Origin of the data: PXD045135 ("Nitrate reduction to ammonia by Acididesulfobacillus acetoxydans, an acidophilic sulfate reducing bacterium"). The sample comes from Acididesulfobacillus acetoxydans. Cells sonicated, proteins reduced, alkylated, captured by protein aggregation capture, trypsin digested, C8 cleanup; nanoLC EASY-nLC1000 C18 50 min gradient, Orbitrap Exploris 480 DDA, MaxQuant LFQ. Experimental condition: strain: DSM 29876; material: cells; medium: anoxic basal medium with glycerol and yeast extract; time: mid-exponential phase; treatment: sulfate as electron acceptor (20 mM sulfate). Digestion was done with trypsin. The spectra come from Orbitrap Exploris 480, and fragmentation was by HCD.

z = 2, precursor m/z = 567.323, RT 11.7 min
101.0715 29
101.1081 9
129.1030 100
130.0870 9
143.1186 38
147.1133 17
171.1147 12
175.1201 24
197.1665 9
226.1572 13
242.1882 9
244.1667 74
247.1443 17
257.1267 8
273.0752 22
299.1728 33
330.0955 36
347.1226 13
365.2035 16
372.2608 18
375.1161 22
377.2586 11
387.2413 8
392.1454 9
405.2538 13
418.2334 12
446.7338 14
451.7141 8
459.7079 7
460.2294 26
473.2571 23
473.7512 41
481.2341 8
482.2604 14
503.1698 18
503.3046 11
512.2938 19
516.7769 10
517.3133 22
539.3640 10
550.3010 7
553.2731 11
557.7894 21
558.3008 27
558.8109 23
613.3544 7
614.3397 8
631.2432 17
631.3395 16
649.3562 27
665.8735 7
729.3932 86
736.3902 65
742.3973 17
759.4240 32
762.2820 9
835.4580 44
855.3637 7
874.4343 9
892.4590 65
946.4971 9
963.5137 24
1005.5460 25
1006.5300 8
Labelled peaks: 175.1201 -> y1, 517.3133 -> y5, 729.3932 -> y7, 365.2035 -> y7++, 892.4590 -> y8, 446.7338 -> y8++, 1005.5460 -> y9, 242.1882 -> b2, 405.2538 -> b3, 387.2413 -> b3-H2O, 101.1081 -> a1, 377.2586 -> a3, 558.8109 -> p-NH3++
Candidates:
1) KIYPDGVVSR (confidence 98%)
Molecular formula: C51H84N14O15 | Calculated monoisotopic mass: 1132.6241 Da | Backbone bonds with an ion: 5 of 9 | Precursor neutral mass: 1132.631 Da